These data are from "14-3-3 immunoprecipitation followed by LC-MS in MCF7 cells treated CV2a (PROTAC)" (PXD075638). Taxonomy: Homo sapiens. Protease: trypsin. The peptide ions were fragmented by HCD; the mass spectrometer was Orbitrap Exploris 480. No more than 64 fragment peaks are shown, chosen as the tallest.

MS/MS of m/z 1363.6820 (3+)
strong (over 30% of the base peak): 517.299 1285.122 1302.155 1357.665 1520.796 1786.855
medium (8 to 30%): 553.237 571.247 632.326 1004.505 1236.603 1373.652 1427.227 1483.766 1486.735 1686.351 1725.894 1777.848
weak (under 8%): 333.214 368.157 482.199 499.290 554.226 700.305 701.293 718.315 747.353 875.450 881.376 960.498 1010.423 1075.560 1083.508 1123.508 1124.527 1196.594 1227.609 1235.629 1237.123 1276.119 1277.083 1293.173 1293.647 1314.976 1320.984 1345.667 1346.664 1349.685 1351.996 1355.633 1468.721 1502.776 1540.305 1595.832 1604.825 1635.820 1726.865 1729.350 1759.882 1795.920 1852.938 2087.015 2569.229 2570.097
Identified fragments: y3 +VSK = 333.214, y5 +PS = 517.299, y6 +D = 632.326, y7 +D = 747.353, y8 +K = 875.450, y10 +SL = 1075.560, y14 = 1520.796, y15 +N(deam) = 1635.820, y17++ +QR = 960.498, y21++ = 1196.594, y23++ +PN = 1302.155, y25++ +HL = 1427.227, y26++ +L = 1483.766, y27++ +I = 1540.305, y28++ +E = 1604.825, y29++ +Y = 1686.351, y30++ +F = 1759.882, b5 = 571.247, b6 +F = 718.315, b7 +Y = 881.376, b8 +E = 1010.423, b9 +I = 1123.508, b10 +L = 1236.603, b11 +H = 1373.652, b12 +L = 1486.735, b20++ = 1227.609, b21 +N(deam) = 2569.229, b21++ = 1285.122, b29++ = 1729.350, b30++ +D = 1786.855, y5-H2O = 499.290, y14-H2O = 1502.776, y23-NH3++ = 1293.647, y24-H2O++ = 1349.685, y28-H2O++ = 1595.832, b3-H2O = 368.157, b4-H2O = 482.199, b5-H2O = 553.237, b5-NH3 = 554.226, b6-H2O = 700.305, b6-NH3 = 701.293, b11-H2O = 1355.633, b12-H2O = 1468.721, b21-H2O++ = 1276.119, b30-H2O++ = 1777.848, parent-H2O+++ = 1357.665
Ranking:
1) EQQNAFYEILHLPNLTEEQRN(deam)GFIQSLKDDPSVSK	0.95
Mods: deamidation on N21
Elemental formula: C180H278N48O61
Error: +2.8 ppm
Intensity explained: 86%
Cleavages seen: 18 of 34
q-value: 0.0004
Protein's organism: Staphylococcus aureus